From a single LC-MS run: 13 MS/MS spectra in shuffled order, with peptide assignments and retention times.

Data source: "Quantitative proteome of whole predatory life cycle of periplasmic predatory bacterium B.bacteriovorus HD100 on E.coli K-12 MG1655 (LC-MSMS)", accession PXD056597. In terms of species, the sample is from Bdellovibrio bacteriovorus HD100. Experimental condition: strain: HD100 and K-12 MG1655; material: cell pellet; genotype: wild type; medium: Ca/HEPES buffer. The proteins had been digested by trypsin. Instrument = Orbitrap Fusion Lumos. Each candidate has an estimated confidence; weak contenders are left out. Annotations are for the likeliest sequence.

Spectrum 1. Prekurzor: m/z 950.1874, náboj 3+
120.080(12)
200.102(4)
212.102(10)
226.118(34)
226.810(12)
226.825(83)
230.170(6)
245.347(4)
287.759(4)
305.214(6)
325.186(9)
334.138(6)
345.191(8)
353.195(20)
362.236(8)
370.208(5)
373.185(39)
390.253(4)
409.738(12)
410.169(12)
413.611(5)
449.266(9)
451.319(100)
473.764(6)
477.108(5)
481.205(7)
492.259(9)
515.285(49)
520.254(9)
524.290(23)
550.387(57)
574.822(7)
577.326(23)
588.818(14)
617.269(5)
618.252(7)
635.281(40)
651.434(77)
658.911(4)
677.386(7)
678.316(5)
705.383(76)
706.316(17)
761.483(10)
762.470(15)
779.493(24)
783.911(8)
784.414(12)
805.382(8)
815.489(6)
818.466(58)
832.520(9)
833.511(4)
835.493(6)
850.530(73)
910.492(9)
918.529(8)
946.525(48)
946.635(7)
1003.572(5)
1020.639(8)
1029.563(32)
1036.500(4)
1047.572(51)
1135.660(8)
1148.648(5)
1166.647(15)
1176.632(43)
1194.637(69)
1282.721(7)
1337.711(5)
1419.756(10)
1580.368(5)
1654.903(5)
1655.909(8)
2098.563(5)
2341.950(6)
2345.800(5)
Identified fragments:
- y1 +K[TMTpro], 451.319
- y2 +V, 550.387
- y3 +T, 651.434
- y4 +Q, 779.493
- y4^2+, 390.253
- y5 +A, 850.530
- y7 +AV, 1020.639
- y8 +D, 1135.660
- y9 +F, 1282.721
- y12 +PQF, 1654.903
- b1 +[TMTpro]-G, 362.236
- b2 +S, 449.266
- b3 +Q, 577.326
- b4 +Q, 705.383
- b5 +L, 818.466
- b6 +Q, 946.525
- b7 +T, 1047.572
- b8 +F, 1194.637
- b10 +PQ, 1419.756
- y4-18, 761.483
- y4-17, 762.470
- y5-18, 832.520
- b7-18, 1029.563
- b8-18, 1176.632
- a4, 677.386
- a6, 918.529
- a8, 1166.647
- int AQ, 200.102
- int PQ, 226.118
- int FDA, 334.138
- int QQL, 370.208
- int FPQ, 373.185
- int FFD, 410.169
- int FFDA, 481.205
- int FPQF, 520.254
- int PQFFD, 635.281
- int PQFFDA, 706.316
- imm. F, 120.080
- cleaved tag, 305.214
- y12 isotope, 1655.909
Call: [TMTpro]-GSQQLQTFPQFFDAVAQTVK[TMTpro]
Match confidence: 99%
Other candidates: nothing close
Elution time: 91.0 minutes

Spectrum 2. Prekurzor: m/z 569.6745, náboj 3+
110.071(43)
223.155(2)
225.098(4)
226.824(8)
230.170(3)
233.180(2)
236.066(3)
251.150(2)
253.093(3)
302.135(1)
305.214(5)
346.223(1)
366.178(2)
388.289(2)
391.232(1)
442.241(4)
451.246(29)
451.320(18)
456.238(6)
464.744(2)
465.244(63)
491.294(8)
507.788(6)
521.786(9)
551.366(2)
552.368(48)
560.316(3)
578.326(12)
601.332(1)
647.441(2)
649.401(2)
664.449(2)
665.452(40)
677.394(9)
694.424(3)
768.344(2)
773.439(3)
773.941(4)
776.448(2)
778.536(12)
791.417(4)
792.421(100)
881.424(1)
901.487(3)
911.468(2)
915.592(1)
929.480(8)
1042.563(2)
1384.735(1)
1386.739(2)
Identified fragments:
- y1 +K[TMTpro], 451.320
- y2 +T, 552.368
- y3 +I, 665.452
- y4 +L, 778.536
- y5 +H, 915.592
- b1 +[TMTpro]-W, 491.294
- b2 +S, 578.326
- b3 +V, 677.394
- b4 +D, 792.421
- b5 +H, 929.480
- b5^2+, 465.244
- b6 +L, 1042.563
- b6^2+, 521.786
- y3-18, 647.441
- b2-18, 560.316
- b5-18, 911.468
- b5-18^2+, 456.238
- a3, 649.401
- a5, 901.487
- int HL-28, 223.155
- int DH-28, 225.098
- int HL, 251.150
- int DH, 253.093
- int SVD, 302.135
- int DHL, 366.178
- imm. H, 110.071
- cleaved tag, 305.214
Call: [TMTpro]-WSVDHLITK[TMTpro]
Match confidence: 99%
Other candidates: nothing close
Elution time: 71.7 minutes

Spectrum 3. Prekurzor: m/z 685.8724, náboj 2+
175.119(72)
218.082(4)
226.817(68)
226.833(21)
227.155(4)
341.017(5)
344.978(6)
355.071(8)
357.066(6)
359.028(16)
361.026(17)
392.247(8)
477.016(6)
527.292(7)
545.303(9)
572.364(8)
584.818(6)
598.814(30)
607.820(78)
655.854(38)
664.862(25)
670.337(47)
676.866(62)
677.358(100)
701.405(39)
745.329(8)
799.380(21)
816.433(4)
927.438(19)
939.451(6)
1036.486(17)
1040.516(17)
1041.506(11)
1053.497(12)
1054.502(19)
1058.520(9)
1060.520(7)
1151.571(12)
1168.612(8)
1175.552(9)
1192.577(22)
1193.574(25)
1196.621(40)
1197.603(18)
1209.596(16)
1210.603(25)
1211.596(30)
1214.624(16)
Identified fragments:
- y1 +R, 175.119
- y4 +QIR, 572.364
- y5 +E, 701.405
- y6 +D, 816.433
- b1 +[TMTpro]-S, 392.247
- b3 +YD, 670.337
- b4 +E, 799.380
- b5 +Q, 927.438
- b6 +I, 1040.516
- b7 +R, 1196.621
- b7^2+, 598.814
- precursor-18^2+, 676.866
- precursor-17^2+, 677.358
- int EQIR, 527.292
Call: [TMTpro]-SYDEQIRR
Match confidence: 99%
Other candidates: nothing close
Elution time: 32.8 minutes

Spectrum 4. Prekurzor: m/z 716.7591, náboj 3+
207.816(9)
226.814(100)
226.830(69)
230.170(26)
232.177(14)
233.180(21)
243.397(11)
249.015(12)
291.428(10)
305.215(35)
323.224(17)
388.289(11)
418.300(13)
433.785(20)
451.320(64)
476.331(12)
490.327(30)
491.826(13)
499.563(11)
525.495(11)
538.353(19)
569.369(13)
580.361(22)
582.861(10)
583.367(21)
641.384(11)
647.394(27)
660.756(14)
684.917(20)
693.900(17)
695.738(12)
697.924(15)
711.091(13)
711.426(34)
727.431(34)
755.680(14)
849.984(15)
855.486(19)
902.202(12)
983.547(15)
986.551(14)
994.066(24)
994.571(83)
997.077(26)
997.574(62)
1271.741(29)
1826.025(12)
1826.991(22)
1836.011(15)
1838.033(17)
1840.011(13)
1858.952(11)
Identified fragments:
- y1 +K[TMTpro], 451.320
- y2 +E, 580.361
- y3 +F, 727.431
- y4 +Q, 855.486
- y5 +Q, 983.547
- b2^2+ +[TMTpro]-K[TMTpro]E, 433.785
- b3^2+ +L, 490.327
- b4^2+ +W, 583.367
- b5^2+ +Q, 647.394
- b6^2+ +Q, 711.426
- precursor-17^3+, 711.091
- cleaved tag, 305.215
Call: [TMTpro]-K[TMTpro]ELWQQFEK[TMTpro]
Match confidence: 99%
Other candidates: nothing close
Elution time: 73.0 minutes

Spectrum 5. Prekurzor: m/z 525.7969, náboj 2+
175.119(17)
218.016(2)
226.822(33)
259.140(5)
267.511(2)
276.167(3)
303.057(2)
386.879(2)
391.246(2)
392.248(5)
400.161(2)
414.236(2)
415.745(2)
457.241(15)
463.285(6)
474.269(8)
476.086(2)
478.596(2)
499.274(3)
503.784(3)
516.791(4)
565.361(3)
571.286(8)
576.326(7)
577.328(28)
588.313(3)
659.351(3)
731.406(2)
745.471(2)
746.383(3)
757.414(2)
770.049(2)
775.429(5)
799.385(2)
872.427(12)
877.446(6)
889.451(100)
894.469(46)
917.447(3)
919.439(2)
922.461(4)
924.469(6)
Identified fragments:
- y1 +R, 175.119
- y2 +T, 276.167
- y4 +PT, 474.269
- y5 +N, 588.313
- y6 +A, 659.351
- b1 +[TMTpro]-S, 392.248
- b2 +A, 463.285
- b3 +N, 577.328
- b5 +PT, 775.429
- y2-17, 259.140
- y4-17, 457.241
- y5-17, 571.286
- b5-18, 757.414
- precursor-18^2+, 516.791
Call: [TMTpro]-SANPTTR
Match confidence: 95%
Other candidates: nothing close
Elution time: 22.6 minutes

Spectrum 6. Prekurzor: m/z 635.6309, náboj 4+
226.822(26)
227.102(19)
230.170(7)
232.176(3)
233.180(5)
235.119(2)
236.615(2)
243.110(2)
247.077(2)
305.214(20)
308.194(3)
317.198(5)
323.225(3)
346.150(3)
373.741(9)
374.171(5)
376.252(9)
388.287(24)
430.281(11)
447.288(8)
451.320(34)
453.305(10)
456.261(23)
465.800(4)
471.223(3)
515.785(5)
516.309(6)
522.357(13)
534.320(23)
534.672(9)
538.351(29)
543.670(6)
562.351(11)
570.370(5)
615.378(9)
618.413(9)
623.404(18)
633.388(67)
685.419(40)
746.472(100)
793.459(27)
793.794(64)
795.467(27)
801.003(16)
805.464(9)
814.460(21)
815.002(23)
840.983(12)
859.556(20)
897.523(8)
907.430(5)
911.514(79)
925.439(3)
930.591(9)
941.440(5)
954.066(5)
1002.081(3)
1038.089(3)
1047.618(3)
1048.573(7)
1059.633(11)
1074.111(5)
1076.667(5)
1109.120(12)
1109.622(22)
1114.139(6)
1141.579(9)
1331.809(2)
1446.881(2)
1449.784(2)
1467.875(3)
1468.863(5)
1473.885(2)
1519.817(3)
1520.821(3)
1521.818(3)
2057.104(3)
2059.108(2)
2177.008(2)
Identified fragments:
- y1 +K[TMTpro], 451.320
- y2 +S, 538.351
- y3 +F, 685.419
- y4 +E, 814.460
- y5 +P, 911.514
- y5^2+, 456.261
- y6 +H, 1048.573
- y8^2+ +EK[TMTpro], 805.464
- y9^2+ +A, 840.983
- y10^2+ +L, 897.523
- y11^2+ +L, 954.066
- b1 +[TMTpro]-A, 376.252
- b2 +A, 447.288
- b3 +S, 534.320
- b4 +V, 633.388
- b5 +L, 746.472
- b6 +L, 859.556
- b7 +A, 930.591
- b8 +E, 1059.633
- b10^2+ +K[TMTpro]H, 815.002
- b10^3+, 543.670
- y6-18^2+, 515.785
- y14-17^2+, 1074.111
- b3-18, 516.309
- b4-18, 615.378
- int PE, 227.102
- int HP, 235.119
- int PEF, 374.171
- int EK[TMTpro], 562.351
- int K[TMTpro]H, 570.370
- cleaved tag, 305.214
Call: [TMTpro]-AASVLLAEK[TMTpro]HPEFSK[TMTpro]
Match confidence: 99%
Other candidates: nothing close
Elution time: 68.1 minutes

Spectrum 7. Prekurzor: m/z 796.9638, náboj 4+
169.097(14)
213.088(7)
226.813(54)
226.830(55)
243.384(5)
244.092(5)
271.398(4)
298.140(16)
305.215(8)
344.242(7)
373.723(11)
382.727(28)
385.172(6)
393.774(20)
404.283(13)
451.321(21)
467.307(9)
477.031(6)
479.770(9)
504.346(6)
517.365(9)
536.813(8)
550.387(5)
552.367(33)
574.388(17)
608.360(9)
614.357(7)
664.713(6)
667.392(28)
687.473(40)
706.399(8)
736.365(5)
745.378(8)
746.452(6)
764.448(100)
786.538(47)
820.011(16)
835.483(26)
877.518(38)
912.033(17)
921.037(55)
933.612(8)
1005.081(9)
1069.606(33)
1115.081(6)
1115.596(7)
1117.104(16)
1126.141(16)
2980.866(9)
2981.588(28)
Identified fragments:
- y1 +K[TMTpro], 451.321
- y2 +T, 552.367
- y3 +D, 667.392
- y4 +P, 764.448
- y4^2+, 382.727
- y5 +A, 835.483
- b1 +[TMTpro]-V, 404.283
- b2 +I, 517.365
- b3 +G, 574.388
- b4 +I, 687.473
- b5 +V, 786.538
- b6 +F, 933.612
- b10^2+, 820.011
- b11^2+ +D, 877.518
- b12^2+ +S, 921.037
- b14^2+ +PA, 1005.081
- b15^2+ +E, 1069.606
- b16^2+ +L, 1126.141
- y4-18^2+, 373.723
- b12-18^2+, 912.033
- int PA, 169.097
- int PD, 213.088
- int PAE, 298.140
- int SPAE, 385.172
- int AK[TMTpro], 504.346
- cleaved tag, 305.215
Call: [TMTpro]-VIGIVFSDAK[TMTpro]DSPAELVAPDTK[TMTpro]
Match confidence: 99%
Other candidates: nothing close
Elution time: 87.5 minutes

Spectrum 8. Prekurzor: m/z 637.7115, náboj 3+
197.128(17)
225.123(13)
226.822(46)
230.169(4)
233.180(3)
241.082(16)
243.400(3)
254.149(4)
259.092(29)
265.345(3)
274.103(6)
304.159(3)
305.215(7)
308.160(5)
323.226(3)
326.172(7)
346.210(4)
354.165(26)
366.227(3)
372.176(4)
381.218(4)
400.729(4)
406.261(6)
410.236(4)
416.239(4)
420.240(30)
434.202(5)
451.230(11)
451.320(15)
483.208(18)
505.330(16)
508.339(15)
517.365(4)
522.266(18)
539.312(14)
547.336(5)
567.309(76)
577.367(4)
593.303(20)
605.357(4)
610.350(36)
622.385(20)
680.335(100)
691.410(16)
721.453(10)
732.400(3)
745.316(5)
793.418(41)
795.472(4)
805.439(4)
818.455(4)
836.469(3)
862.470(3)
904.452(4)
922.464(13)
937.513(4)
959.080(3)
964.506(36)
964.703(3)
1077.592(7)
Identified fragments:
- y1 +K[TMTpro], 451.320
- y2 +G, 508.339
- y3 +N, 622.385
- y4 +V, 721.453
- b1 +[TMTpro]-T, 406.261
- b2 +V, 505.330
- b3 +W, 691.410
- b6 +SAD, 964.506
- b7 +L, 1077.592
- y3-17, 605.357
- cleaved tag, 305.215
Call: [TMTpro]-TVWSADLLVNGK[TMTpro]
Match confidence: 99%
Other candidates: nothing close
Elution time: 82.8 minutes

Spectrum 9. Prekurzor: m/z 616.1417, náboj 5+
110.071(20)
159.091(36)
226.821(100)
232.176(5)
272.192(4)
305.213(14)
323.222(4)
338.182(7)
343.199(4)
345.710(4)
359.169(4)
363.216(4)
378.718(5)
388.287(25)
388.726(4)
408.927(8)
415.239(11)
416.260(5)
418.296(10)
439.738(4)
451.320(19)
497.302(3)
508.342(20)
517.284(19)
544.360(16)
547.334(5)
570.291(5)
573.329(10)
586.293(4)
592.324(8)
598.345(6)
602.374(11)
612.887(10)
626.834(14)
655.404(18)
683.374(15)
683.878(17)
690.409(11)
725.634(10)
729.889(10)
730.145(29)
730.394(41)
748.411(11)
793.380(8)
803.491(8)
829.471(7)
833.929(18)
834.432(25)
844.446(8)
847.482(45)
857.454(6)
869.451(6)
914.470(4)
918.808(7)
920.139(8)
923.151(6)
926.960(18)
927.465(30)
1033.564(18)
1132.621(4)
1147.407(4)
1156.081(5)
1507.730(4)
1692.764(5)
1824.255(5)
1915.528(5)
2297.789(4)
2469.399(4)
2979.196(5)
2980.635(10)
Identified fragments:
- y1 +K[TMTpro], 451.320
- y2 +G, 508.342
- y3 +F, 655.404
- y4^2+ +K[TMTpro], 544.360
- y5^2+ +H, 612.887
- y5^3+, 408.927
- b3^2+ +[TMTpro]-YTR, 363.216
- b7^2+, 570.291
- b8^2+ +L, 626.834
- b9^2+ +L, 683.374
- b11^2+ +WD, 833.929
- b12^2+ +A, 869.451
- b13^2+ +D, 926.960
- y9-18^2+, 847.482
- imm. H, 110.071
- imm. W, 159.091
- cleaved tag, 305.213
- b9^2+ isotope, 683.878
- b11^2+ isotope, 834.432
- b13^2+ isotope, 927.465
Call: [TMTpro]-YTRPEMGLLWDADHK[TMTpro]FGK[TMTpro]
Match confidence: 99%
Other candidates: nothing close
Elution time: 76.4 minutes

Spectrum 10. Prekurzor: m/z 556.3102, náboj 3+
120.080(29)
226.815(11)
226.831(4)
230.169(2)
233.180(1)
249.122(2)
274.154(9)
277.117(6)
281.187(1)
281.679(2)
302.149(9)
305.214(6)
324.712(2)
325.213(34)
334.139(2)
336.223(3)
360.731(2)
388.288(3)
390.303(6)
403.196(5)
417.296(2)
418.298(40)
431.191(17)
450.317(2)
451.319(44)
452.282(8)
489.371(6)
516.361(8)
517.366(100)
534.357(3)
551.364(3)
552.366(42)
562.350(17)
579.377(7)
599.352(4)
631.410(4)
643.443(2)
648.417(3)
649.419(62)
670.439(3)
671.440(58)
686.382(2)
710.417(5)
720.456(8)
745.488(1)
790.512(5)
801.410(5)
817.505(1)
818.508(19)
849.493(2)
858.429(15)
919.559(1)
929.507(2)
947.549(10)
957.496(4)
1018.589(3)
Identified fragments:
- y1 +K[TMTpro], 451.319
- y2 +Q, 579.377
- y3 +M, 710.417
- b1 +[TMTpro]-F, 452.282
- b2 +F, 599.352
- b3 +S, 686.382
- b4 +D, 801.410
- b5 +G, 858.429
- b6 +V, 957.496
- y2-17, 562.350
- y2-17^2+, 281.679
- a6, 929.507
- imm. F, 120.080
- cleaved tag, 305.214
Call: [TMTpro]-FFSDGVMQK[TMTpro]
Match confidence: 99%
Other candidates: nothing close
Further peaks fit a co-eluting peptide: [TMTpro]-LVPGFEAPTK[TMTpro]/3 at m/z 556.34, with b2 517.366, y2 552.366, y3 649.419, b4 671.440, y4 720.456, b5 818.508, y5 849.493, b6 947.549, b7 1018.589
Elution time: 75.0 minutes

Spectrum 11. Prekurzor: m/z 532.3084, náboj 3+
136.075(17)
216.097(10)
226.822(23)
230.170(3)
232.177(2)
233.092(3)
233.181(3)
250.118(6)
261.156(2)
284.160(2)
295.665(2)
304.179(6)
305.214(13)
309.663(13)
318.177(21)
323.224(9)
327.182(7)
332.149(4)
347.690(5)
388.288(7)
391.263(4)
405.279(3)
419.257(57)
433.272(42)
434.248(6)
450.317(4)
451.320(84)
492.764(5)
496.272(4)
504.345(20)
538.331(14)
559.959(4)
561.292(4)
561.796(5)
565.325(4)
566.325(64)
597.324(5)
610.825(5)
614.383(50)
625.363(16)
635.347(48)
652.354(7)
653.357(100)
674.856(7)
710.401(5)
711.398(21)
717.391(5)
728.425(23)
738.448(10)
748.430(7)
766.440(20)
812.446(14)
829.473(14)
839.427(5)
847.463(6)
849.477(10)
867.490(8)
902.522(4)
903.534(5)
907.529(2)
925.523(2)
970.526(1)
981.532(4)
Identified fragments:
- y1 +K[TMTpro], 451.320
- y2 +Y, 614.383
- y3 +N, 728.425
- y4 +T, 829.473
- b1 +[TMTpro]-N, 419.257
- b2 +F, 566.325
- b3 +S, 653.357
- b4 +I, 766.440
- b5 +T, 867.490
- b6 +N, 981.532
- y3-17, 711.398
- y4-17, 812.446
- y5-17, 925.523
- b3-18, 635.347
- b4-18, 748.430
- b5-18, 849.477
- a1, 391.263
- a2, 538.331
- a3, 625.363
- a4, 738.448
- int TN, 216.097
- imm. Y, 136.075
- cleaved tag, 305.214
Call: [TMTpro]-NFSITNYK[TMTpro]
Match confidence: 99%
Other candidates: nothing close
Elution time: 66.3 minutes

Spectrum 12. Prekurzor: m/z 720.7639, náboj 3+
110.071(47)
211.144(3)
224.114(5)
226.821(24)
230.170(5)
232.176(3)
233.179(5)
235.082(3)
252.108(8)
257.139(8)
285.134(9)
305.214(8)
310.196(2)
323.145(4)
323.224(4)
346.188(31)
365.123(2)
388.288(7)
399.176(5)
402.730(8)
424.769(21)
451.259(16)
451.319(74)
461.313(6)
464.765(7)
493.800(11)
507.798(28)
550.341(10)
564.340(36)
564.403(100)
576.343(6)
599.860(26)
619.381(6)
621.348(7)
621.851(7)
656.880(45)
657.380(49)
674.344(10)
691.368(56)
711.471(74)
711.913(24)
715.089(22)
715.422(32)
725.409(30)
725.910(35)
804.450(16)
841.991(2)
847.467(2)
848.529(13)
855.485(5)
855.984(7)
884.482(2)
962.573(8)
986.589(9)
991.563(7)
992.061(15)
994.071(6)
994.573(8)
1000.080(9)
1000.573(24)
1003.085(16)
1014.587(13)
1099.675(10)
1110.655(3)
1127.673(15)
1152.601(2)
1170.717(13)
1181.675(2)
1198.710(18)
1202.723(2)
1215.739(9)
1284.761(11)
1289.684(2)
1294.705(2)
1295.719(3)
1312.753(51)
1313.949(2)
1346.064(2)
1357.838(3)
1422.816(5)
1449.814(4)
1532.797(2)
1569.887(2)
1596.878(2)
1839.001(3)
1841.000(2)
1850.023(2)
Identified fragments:
- y1 +K[TMTpro], 451.319
- y2 +L, 564.403
- y3 +F, 711.471
- y4 +H, 848.529
- y4^2+, 424.769
- y5 +N, 962.573
- b1 +[TMTpro]-R, 461.313
- b2 +D, 576.343
- b3 +D, 691.368
- b3^2+, 346.188
- b4 +I, 804.450
- b4^2+, 402.730
- b5^2+ +P, 451.259
- b6 +L, 1014.587
- b6^2+, 507.798
- b7 +L, 1127.673
- b7^2+, 564.340
- b8 +A, 1198.710
- b8^2+, 599.860
- b9 +N, 1312.753
- b9^2+, 656.880
- b10 +H, 1449.814
- b10^2+, 725.409
- b11 +F, 1596.878
- b12^2+ +L, 855.485
- b3-17, 674.344
- b5-17, 884.482
- b7-17, 1110.655
- b8-17, 1181.675
- b9-17, 1295.719
- a6, 986.589
- a7, 1099.675
- a8, 1170.717
- a9, 1284.761
- precursor-17^3+, 715.089
- int IP, 211.144
- int NH-28, 224.114
- int NH, 252.108
- int HF-28, 257.139
- int HF, 285.134
- int ANH, 323.145
- int NHF, 399.176
- imm. H, 110.071
- cleaved tag, 305.214
- b9^2+ isotope, 657.380
- precursor-17^3+ isotope, 715.422
- b10^2+ isotope, 725.910
- b12^2+ isotope, 855.984
Call: [TMTpro]-RDDIPLLANHFLK[TMTpro]
Match confidence: 99%
Other candidates: nothing close
Elution time: 77.0 minutes

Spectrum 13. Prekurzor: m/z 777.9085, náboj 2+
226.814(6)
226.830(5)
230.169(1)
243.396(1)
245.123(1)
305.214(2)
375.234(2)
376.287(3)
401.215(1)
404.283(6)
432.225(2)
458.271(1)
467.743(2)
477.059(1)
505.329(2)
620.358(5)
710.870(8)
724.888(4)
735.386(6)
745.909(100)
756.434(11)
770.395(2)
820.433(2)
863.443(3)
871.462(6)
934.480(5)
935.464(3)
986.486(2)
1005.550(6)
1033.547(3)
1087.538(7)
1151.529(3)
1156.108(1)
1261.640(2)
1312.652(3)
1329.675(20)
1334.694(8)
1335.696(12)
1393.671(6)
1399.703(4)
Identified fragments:
- y3 +LSR, 375.234
- y7, 820.433
- y8 +D, 935.464
- y10 +TD, 1151.529
- b1 +[TMTpro]-V, 404.283
- b2 +T, 505.329
- b3 +D, 620.358
- b4 +D, 735.386
- b5 +Q, 863.443
- b6 +A, 934.480
- b7 +V, 1033.547
- y2-17, 245.123
- y4-64, 458.271
- y7-64, 756.434
- y8-64, 871.462
- y9-64, 986.486
- y10-64, 1087.538
- a1, 376.287
- a7, 1005.550
- precursor-64^2+, 745.909
- cleaved tag, 305.214
Call: [TMTpro]-VTDDQAVM[Oxidation]LSR
Match confidence: 99%
Other candidates: nothing close
Elution time: 48.4 minutes